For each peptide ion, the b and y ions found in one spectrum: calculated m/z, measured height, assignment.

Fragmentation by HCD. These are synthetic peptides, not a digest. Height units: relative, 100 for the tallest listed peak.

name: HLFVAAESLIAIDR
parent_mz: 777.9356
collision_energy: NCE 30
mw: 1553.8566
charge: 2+
x: [175.119, 251.150, 398.219, 403.230, 474.267, 497.287, 568.324, 639.361, 787.467, 916.510, 987.547, 1058.584, 1157.652, 1304.721, 1380.752, 1417.805]
relInt: [40, 94, 30, 4, 7, 20, 11, 9, 14, 14, 29, 51, 36, 100, 7, 16]
ion: ["y1", "b2", "b3", "y3", "y4", "b4", "b5", "b6", "y7", "y8", "y9", "y10", "y11", "y12", "b13", "y13"]

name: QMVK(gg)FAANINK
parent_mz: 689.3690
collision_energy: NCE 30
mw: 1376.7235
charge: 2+
x: [147.113, 260.106, 261.156, 359.175, 374.240, 488.283, 510.285, 559.320, 559.819, 601.313, 625.340, 630.357, 777.425, 1019.563, 1118.632, 1231.625]
relInt: [19, 27, 61, 12, 13, 24, 24, 39, 28, 4, 6, 58, 100, 42, 35, 4]
ion: ["y1", "b2", "y2", "b3", "y3", "y4", "y8 2+", "y5", "y9 2+", "b4", "y10 2+", "y6", "y7", "y8", "y9", "b10"]

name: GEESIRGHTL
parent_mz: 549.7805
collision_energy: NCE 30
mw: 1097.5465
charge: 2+
x: [132.102, 187.071, 233.150, 316.114, 348.711, 370.208, 392.227, 403.146, 427.230, 433.709, 456.749, 484.233, 521.270, 583.331, 672.331, 696.415, 729.353, 783.447, 866.411, 912.490]
relInt: [7, 47, 45, 7, 2, 5, 7, 5, 6, 57, 32, 100, 9, 22, 11, 12, 12, 43, 75, 50]
ion: ["y1", "b2", "y2", "b3", "y6 2+", "y3", "y7 2+", "b4", "y4", "b8 2+", "y8 2+", "b9 2+", "y9 2+", "y5", "b6", "y6", "b7", "y7", "b8", "y8"]

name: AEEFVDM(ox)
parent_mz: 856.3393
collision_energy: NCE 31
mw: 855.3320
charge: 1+
x: [166.053, 201.087, 281.080, 330.130, 380.149, 477.198, 527.217, 576.266]
relInt: [30, 100, 59, 89, 28, 44, 13, 12]
ion: ["y1", "b2", "y2", "b3", "y3", "b4", "y4", "b5"]

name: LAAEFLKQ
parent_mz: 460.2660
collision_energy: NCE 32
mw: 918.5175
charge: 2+
x: [147.076, 185.128, 256.166, 275.171, 368.205, 385.208, 388.255, 532.277, 535.324, 664.366, 735.404, 806.441]
relInt: [32, 100, 16, 95, 1, 8, 29, 18, 39, 21, 60, 42]
ion: ["y1", "b2", "b3", "y2", "y6 2+", "b4", "y3", "b5", "y4", "y5", "y6", "y7"]

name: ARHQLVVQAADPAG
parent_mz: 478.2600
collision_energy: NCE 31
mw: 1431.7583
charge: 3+
x: [147.076, 244.129, 247.135, 303.677, 353.211, 359.156, 365.204, 402.746, 466.775, 493.263, 502.293, 537.812, 595.325, 606.347, 643.852, 705.415, 804.484, 932.542, 1189.644]
relInt: [4, 38, 4, 15, 27, 3, 4, 22, 75, 7, 68, 19, 100, 13, 3, 29, 26, 4, 2]
ion: ["y2", "y3", "b4 2+", "b5 2+", "b6 2+", "y4", "b3", "b7 2+", "b8 2+", "b4", "b9 2+", "b10 2+", "b11 2+", "b5", "b12 2+", "b6", "b7", "b8", "b11"]

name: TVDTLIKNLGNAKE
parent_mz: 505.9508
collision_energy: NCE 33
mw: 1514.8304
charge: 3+
x: [148.060, 201.123, 276.155, 316.150, 347.193, 417.198, 437.243, 443.256, 461.235, 493.785, 518.257, 530.282, 550.327, 585.330, 600.851, 631.341, 643.366, 658.364, 707.899, 745.384, 771.461, 873.479, 885.504, 986.563, 1099.647]
relInt: [13, 96, 57, 22, 20, 7, 20, 15, 8, 19, 32, 4, 16, 2, 26, 13, 2, 100, 12, 28, 1, 40, 3, 18, 4]
ion: ["y1", "b2", "y2", "b3", "y3", "b4", "y8 2+", "b8 2+", "y4", "y9 2+", "y5", "b5", "y10 2+", "b11 2+", "y11 2+", "y6", "b6", "y12 2+", "y13 2+", "y7", "b7", "y8", "b8", "y9", "y10"]

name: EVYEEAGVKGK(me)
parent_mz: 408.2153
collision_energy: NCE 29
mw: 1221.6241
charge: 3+
x: [161.128, 218.150, 229.118, 251.671, 287.190, 346.245, 351.711, 416.232, 445.313, 497.764, 502.335, 573.372, 702.414, 831.457]
relInt: [3, 23, 10, 13, 39, 39, 35, 61, 11, 66, 71, 85, 100, 30]
ion: ["y1", "y2", "b2", "y5 2+", "y6 2+", "y3", "y7 2+", "y8 2+", "y4", "y9 2+", "y5", "y6", "y7", "y8"]

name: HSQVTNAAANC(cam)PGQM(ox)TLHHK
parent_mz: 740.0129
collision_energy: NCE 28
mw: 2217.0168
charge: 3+
x: [225.098, 284.172, 369.680, 405.199, 421.231, 452.225, 532.769, 577.754, 612.784, 667.316, 705.324, 738.353, 740.843, 809.390, 880.427, 933.441, 994.470, 997.470, 1040.986, 1064.531, 1154.501]
relInt: [6, 6, 6, 4, 4, 4, 13, 11, 6, 2, 2, 2, 100, 7, 6, 2, 7, 6, 6, 19, 4]
ion: ["b2", "y2", "b7 2+", "b8 2+", "y3", "b4", "y9 2+", "b11 2+", "y10 2+", "b6", "y12 2+", "b7", "y13 2+", "b8", "b9", "y17 2+", "b10", "y18 2+", "y19 2+", "y9", "b11"]

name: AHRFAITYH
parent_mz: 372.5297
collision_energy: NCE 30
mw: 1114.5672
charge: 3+
x: [156.077, 183.106, 209.103, 256.640, 292.159, 319.140, 348.701, 365.204, 399.224, 420.188, 454.243, 512.273, 522.772, 583.310, 696.394, 797.442]
relInt: [100, 2, 10, 12, 11, 15, 5, 8, 2, 16, 10, 9, 10, 15, 6, 3]
ion: ["y1", "b3 2+", "b2", "b4 2+", "b5 2+", "y2", "b6 2+", "b3", "b7 2+", "y3", "y7 2+", "b4", "y8 2+", "b5", "b6", "b7"]

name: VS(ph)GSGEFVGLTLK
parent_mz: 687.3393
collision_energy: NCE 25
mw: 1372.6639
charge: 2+
x: [147.113, 260.197, 267.074, 361.245, 411.128, 474.329, 531.350, 597.192, 630.419, 744.260, 777.487, 843.328, 906.529, 963.551, 1013.434, 1050.583, 1107.604, 1274.603]
relInt: [14, 13, 27, 42, 9, 9, 100, 6, 47, 4, 79, 5, 23, 51, 4, 21, 42, 14]
ion: ["y1", "y2", "b2", "y3", "b4", "y4", "y5", "b6", "y6", "b7", "y7", "b8", "y8", "y9", "b10", "y10", "y11", "y12"]

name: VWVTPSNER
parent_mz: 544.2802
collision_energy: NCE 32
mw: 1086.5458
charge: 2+
x: [175.119, 286.155, 301.648, 352.172, 385.223, 505.237, 602.289, 703.337, 784.399, 802.405, 988.485]
relInt: [5, 65, 5, 2, 6, 3, 54, 58, 5, 100, 5]
ion: ["y1", "b2", "y5 2+", "y6 2+", "b3", "y4", "y5", "y6", "b7", "y7", "y8"]